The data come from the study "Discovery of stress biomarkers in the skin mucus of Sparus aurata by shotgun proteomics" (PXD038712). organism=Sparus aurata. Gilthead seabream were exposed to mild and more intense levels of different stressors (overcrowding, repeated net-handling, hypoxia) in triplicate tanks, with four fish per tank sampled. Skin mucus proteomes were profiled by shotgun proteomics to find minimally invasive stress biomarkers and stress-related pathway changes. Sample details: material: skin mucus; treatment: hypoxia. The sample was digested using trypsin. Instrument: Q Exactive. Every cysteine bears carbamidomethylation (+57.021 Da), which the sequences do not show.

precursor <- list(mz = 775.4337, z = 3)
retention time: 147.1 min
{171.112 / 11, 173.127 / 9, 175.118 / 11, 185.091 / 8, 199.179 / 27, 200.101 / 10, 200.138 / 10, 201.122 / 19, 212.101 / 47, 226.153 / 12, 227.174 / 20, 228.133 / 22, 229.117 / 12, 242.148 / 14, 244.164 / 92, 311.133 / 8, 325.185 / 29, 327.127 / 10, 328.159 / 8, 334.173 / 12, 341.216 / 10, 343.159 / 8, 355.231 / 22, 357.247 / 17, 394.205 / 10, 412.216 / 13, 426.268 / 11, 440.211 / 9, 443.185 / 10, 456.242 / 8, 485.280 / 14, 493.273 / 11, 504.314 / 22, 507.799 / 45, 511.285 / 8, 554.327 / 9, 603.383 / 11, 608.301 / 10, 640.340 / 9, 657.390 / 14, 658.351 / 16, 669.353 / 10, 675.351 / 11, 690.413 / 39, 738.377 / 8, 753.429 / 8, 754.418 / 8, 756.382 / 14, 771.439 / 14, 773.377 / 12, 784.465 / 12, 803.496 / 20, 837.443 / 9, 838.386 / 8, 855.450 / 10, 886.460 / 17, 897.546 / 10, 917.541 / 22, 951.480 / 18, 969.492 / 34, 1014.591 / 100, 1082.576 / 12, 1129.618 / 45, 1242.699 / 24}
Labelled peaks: 1014.591: y9, 244.164: y2, 212.101: int. PN, 507.799: y9^2, 1129.618: y10, 690.413: y6, 969.492: b10, 325.185: int. PNL, 199.179: a2, 1242.699: y11, 355.231: b3, 504.314: y4, 917.541: y8, 228.133: int. NL, 803.496: y7, 227.174: b2, 201.122: int. LS, 951.480: b10-H2O, 357.247: y3, 658.351: int. PNLSVF, 756.382: b7, 242.148: int. LQ, 412.216: int. PNLS, 229.117: int. LD, 226.153: y2-H2O, 334.173: int. SVF, 1082.576: b11, 171.112: int. GI, 603.383: y5, 426.268: b4, 669.353: b6, 443.185: int. QAQD, 341.216: int. GGIL, 200.101: int. QA, 200.138: int. NL-CO, 855.450: b8, 327.127: int. DPN, 837.443: b8-H2O, 554.327: b5, 173.127: int. LS-CO, 440.211: int. LDPN, 328.159: int. QAQ, 511.285: int. PNLSV, 738.377: b7-H2O
Assignment: LLQAQDSVGGILDPNLSVFLPK [almost certain, 99%]
Precursor mass error: +0.2 ppm
Backbone bonds with an ion: 18 of 21
Protein match: Desmoplakin b (LOC115591463, A0A671W225)
Protein's organism: Sparus aurata
Observed mass: 2323.279 Da